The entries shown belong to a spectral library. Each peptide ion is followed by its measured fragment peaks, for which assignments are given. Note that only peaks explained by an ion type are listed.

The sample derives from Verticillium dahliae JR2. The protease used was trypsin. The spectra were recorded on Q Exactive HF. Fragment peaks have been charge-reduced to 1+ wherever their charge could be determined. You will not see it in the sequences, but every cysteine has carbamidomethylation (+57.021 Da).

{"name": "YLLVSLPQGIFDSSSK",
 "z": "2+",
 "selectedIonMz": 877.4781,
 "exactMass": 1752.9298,
 "mz": [129.102,136.076,147.113,171.113,185.165,199.181,201.124,213.160,226.119,227.176,249.160,277.155,282.181,300.193,390.239,396.222,408.210,523.235,533.266,658.319,670.306,783.386,840.410,951.435,968.464,1047.511,1065.522,1178.616,1265.636,1364.706,1477.782],
 "int": [72,215,44,22,57,42,38,57,59,52,305,569,77,47,226,44,65,70,20,84,113,18,133,36,21,80,999,69,352,139,40],
 "assignment": ["y1-18","Imm-Y","y1","GI internal","LV-28 internal","LL-28 internal","SL internal","LV internal","PQ internal","LL internal","a2","b2","LVS-18 internal","LVS internal","b3","LPQG internal","y4","y5","y10^2","PQGIFD internal","y6","y7","y8","y9-17","y9","y10-18","y10","y11","y12","y13","y14"]}
Assignment confidence: 90%